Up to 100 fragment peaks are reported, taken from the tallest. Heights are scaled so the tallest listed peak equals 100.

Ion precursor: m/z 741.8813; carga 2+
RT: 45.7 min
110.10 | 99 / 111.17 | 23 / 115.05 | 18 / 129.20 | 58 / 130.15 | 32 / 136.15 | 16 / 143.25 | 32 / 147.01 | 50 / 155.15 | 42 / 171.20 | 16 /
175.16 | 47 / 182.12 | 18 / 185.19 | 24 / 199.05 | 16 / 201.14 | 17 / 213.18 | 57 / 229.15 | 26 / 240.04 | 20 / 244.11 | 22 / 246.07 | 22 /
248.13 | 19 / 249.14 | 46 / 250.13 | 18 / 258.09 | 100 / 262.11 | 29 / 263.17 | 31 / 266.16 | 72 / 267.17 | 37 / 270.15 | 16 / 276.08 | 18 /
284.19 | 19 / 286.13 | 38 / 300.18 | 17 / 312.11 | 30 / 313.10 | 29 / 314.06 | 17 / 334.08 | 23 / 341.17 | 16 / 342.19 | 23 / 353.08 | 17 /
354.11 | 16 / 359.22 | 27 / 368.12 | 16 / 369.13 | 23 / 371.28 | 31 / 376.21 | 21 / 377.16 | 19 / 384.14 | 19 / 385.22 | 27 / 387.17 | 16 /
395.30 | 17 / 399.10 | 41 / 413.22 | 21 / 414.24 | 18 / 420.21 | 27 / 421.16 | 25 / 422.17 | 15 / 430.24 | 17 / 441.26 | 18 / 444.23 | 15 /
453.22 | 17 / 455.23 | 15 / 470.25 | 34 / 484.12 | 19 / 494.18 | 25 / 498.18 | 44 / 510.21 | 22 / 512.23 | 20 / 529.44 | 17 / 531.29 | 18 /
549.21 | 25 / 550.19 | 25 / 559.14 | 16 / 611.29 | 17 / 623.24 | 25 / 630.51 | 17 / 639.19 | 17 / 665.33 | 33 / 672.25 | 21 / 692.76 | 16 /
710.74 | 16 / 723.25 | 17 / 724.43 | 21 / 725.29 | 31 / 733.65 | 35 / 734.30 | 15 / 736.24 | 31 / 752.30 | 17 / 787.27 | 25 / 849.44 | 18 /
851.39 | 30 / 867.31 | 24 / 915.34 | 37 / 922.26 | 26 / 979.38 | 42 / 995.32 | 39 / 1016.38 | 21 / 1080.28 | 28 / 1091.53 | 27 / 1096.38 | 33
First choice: HQQAGLSLVESADK
Probability: 90%
Molecular formula: C62H103N19O23
Intensity explained: 15%
Residues the ladder does not order: H1-Q2, Q3-V9, S11-A12
Peak annotations: 147.01 = y1 +K, 262.11 = y2 +D, 420.21 = y4 +SA, 549.21 = y5 +E, 266.16 = b2 +HQ, 129.20 = y1-H2O, 244.11 = y2-H2O, 531.29 = y5-H2O, 248.13 = b2-H2O, 249.14 = b2-NH3, 376.21 = b3-H2O, 494.18 = a5

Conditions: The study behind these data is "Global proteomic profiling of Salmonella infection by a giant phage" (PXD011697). In terms of species, the sample is from Salmonella phage SPN3US. The proteins had been digested by trypsin. Data were collected on Orbitrap Fusion Lumos. Fragments were measured at unit resolution, so match them within 0.5 m/z.